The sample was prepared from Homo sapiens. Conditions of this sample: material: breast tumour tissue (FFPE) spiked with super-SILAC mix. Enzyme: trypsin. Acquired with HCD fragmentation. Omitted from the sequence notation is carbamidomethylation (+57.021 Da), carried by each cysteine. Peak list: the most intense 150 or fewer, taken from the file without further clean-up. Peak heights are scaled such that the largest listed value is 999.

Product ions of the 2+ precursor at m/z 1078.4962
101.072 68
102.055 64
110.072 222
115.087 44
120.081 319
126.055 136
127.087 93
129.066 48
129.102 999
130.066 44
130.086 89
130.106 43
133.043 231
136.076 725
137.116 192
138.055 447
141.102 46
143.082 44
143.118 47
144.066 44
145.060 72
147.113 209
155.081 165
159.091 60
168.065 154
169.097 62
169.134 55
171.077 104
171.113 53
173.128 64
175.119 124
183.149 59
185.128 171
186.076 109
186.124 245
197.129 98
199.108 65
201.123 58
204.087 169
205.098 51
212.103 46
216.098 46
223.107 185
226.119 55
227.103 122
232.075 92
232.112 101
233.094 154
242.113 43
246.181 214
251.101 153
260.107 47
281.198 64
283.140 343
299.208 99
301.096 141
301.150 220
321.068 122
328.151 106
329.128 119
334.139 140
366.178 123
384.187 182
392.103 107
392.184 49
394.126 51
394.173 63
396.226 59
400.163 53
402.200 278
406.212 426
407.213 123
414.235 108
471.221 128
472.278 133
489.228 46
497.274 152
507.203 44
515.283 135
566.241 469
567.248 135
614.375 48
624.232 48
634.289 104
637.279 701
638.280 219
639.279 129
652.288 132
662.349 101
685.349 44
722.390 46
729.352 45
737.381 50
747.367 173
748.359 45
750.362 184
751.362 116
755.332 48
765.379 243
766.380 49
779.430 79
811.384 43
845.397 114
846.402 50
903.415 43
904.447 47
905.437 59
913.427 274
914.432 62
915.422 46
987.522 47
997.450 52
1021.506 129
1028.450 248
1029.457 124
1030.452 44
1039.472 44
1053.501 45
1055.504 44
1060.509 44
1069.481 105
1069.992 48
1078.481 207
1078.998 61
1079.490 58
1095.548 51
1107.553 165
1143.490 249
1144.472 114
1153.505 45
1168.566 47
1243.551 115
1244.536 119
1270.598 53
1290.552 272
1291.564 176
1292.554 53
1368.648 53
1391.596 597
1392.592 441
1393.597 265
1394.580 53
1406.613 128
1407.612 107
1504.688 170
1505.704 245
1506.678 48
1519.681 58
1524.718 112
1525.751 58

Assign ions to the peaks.
147.113  y1 +K
246.181  y2 +V
406.212  y3 +C
566.241  y4 +C
637.279  y5 +A
750.362  y6 +I
913.427  y7 +Y
1028.450  y8 +D
1143.490  y9 +D
1290.552  y10 +F
1391.596  y11 +T
1504.688  y12 +I
845.397  y14(2+) +GK
251.101  b2 +YS
652.288  b6
765.379  b7 +I
1243.551  b11
1406.613  b12 +Y
1519.681  b13 +I
129.102  y1-H2O
130.086  y1-NH3
233.094  b2-H2O
334.139  b3-H2O
634.289  b6-H2O
747.367  b7-H2O
748.359  b7-NH3
223.107  a2
737.381  a7
1069.481  parent-H2O(2+)
1078.481  parent(2+)
185.128  int(IA)
186.124  int(GK)
232.075  int(AC)
232.112  int(CV-CO)
260.107  int(CV)
299.208  int(GKI)
301.150  int(N[Deamidated]GK)
321.068  int(CC)
392.103  int(ACC)
392.184  int(DYI)
394.126  int(DDY)
402.200  int(TN[Deamidated]GK)
414.235  int(N[Deamidated]GKI)
120.081  immonium F
133.043  immonium C(cam)
136.076  immonium Y
130.106  y1-H2O 13C
407.213  y3 13C
567.248  y4 13C
638.280  y5 13C
639.279  y5 13C2
751.362  y6 13C
766.380  b7 13C
914.432  y7 13C
1029.457  y8 13C
1030.452  y8 13C2
1069.992  parent-H2O(2+) 13C
1291.564  y10 13C
1392.592  y11 13C
1393.597  y11 13C2
1407.612  b12 13C
1505.704  y12 13C

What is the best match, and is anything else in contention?
YSTN[Deamidated]GKITFDDYIACCVK (almost certain)

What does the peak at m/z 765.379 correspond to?
m/z 765.379 = b7; the first 7 residues (YSTNGKI), charge 1+.

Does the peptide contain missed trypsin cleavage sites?
The missed-cleavage count is 1, with no cut after K6.